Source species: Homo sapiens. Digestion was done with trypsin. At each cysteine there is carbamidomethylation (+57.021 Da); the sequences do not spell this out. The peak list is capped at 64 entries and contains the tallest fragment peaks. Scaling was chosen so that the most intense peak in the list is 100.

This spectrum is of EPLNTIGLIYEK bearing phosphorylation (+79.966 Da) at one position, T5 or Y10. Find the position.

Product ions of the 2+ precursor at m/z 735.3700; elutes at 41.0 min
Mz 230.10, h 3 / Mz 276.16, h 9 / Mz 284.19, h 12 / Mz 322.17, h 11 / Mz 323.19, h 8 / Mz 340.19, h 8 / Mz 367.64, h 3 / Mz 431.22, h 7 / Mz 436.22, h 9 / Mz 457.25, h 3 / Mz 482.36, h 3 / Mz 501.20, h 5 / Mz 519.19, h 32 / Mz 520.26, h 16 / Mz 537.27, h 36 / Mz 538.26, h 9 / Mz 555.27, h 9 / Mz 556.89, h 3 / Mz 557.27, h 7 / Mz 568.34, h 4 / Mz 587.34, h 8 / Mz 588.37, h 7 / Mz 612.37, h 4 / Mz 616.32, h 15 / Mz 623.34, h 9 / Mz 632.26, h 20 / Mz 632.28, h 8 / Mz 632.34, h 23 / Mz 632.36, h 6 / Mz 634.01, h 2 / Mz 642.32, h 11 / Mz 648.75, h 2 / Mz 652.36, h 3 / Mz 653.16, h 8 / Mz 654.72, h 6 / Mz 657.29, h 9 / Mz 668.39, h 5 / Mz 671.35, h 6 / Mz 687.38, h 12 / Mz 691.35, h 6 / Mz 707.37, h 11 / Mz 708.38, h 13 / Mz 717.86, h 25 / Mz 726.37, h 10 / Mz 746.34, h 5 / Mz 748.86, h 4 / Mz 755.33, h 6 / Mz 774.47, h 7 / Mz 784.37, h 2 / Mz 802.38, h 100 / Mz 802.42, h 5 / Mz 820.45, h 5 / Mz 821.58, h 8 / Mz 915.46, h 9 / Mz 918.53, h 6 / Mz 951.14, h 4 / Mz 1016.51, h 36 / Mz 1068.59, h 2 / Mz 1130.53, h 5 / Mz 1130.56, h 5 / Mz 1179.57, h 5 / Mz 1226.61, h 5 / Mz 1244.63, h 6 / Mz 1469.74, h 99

Checked against y3 at 519.19, y4 at 632.26 and y6 at 802.38: Y10 fits, no fit for T5. The modification is located at Y10, i.e. EPLNTIGLIY(ph)EK.

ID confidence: 0.99
Identified fragments: 802.38 (y6), 1469.74 (prec), 1016.51 (y8), 537.27 (b5-H2O), 519.19 (y3), 632.26 (y4), 707.37 (b7-H2O), 322.17 (b3-H2O), 726.37 (prec-H2O^2+), 276.16 (y2), 915.46 (y7), 538.26 (b5-NH3), 555.27 (b5), 436.22 (b4-H2O), 340.19 (b3), 557.27 (y9-NH3^2+), 820.45 (b8-H2O), 1226.61 (y10-NH3), 1130.56 (y9), 784.37 (y6-H2O)